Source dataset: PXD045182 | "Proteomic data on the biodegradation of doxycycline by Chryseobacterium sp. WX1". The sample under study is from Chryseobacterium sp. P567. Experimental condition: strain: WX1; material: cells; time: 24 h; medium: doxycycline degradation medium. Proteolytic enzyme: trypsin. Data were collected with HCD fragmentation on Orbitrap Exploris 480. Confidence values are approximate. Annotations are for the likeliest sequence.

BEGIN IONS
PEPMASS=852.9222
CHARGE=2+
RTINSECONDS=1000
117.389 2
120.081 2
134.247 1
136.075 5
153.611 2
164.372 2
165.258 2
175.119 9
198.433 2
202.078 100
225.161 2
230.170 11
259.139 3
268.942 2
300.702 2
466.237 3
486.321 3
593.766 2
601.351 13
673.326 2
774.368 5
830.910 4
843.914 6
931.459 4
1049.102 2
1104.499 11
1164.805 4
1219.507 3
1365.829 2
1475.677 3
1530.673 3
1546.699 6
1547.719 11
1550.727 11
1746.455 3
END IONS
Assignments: [(120.081, "immonium F"), (136.075, "immonium Y"), (175.119, "y1+"), (230.170, "tag ion"), (259.139, "y2-NH3+"), (466.237, "b6++"), (486.321, "b2+"), (601.351, "b3+"), (673.326, "y5+"), (774.368, "y6+"), (843.914, "parent-H2O++"), (931.459, "b6+"), (1104.499, "y9+"), (1219.507, "y10+")]
Peptide matches: {"K(tmt)QDSNETSYFTR": "fair, 65%", "(tmt)-KQDSNETSYFTR": "speculative, 15%"}